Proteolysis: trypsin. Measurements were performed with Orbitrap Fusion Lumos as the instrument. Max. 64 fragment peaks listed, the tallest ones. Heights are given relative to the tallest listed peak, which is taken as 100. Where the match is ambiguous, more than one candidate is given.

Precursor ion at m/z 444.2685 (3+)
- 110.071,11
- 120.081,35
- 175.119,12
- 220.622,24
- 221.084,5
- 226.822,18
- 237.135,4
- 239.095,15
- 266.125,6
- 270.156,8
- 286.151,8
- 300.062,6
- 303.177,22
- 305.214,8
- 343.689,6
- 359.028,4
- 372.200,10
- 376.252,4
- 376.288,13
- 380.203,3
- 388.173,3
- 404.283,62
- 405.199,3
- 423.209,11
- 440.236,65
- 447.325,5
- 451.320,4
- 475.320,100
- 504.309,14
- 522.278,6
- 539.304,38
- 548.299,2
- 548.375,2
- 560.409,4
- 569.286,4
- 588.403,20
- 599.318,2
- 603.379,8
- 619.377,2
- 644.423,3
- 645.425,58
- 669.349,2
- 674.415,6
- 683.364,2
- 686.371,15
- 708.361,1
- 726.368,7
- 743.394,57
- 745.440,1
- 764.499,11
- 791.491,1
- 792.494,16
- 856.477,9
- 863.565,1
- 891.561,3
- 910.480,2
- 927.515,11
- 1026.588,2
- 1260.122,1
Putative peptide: (+304.21)-VALGFVHQR
Estimated probability: 99%
Mods: a TMTpro tag on the N-terminus | Molecular formula: C55[13C]7H100N16[15N]2O14 | Theoretical neutral mass: 1329.7842 Da | Bond coverage: 8 of 8 | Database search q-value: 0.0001 | Observed mass: 1329.784 Da
Annotated peaks:
y1+: 175.12
y2+: 303.18
y3+: 440.24
y3++: 220.62
y4+: 539.30
y4++: 270.16
y5+: 686.37
y5++: 343.69
y6+: 743.39
y6++: 372.20
y7+: 856.48
y8+: 927.52
b1+: 404.28
b2+: 475.32
b3+: 588.40
b4+: 645.43
b5+: 792.49
b6+: 891.56
y2-NH3+: 286.15
y3-NH3+: 423.21
y4-NH3+: 522.28
y5-NH3+: 669.35
y6-NH3+: 726.37
y8-NH3+: 910.48
a1+: 376.29
a2+: 447.33
a3+: 560.41
a5+: 764.50
a6+: 863.57
int. VH: 237.14
int. HQ: 266.13
immonium H: 110.07
immonium F: 120.08
intact tag: 305.21